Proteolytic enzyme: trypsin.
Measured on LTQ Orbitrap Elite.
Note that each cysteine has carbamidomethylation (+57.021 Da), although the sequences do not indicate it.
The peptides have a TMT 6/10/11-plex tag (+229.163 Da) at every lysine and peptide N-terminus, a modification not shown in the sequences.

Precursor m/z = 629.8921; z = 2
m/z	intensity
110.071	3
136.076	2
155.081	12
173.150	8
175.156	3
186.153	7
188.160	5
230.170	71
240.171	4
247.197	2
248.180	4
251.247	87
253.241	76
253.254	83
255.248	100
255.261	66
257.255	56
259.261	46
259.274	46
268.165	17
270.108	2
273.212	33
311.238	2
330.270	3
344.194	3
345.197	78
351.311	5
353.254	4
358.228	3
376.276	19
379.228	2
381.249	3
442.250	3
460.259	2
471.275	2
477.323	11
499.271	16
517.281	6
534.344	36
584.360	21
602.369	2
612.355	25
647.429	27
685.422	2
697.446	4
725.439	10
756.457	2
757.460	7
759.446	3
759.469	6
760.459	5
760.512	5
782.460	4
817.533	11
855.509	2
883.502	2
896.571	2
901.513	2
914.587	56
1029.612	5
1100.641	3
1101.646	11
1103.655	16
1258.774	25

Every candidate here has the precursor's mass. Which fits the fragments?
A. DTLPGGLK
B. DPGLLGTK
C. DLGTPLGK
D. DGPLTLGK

The peptide is DPGLLGTK (B). Ion matches (b and y): 4 for A, 14 for B, 4 for C and 8 for D.

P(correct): 99%
Explained peaks: b1 (345.20), cleaved tag (230.17), y7 (914.59), y3 (534.34), y4 (647.43), b4 (612.36), precursor (1258.77), a4 (584.36), y1 (376.28), PGL internal (268.17), b3 (499.27), y2 (477.32), y6 (817.53), b5 (725.44), y5 (760.51), a5 (697.45), b6 (782.46), PGLL internal (381.25), b2 (442.25), y7-18 (896.57), a7 (855.51), a3 (471.28), b7 (883.50)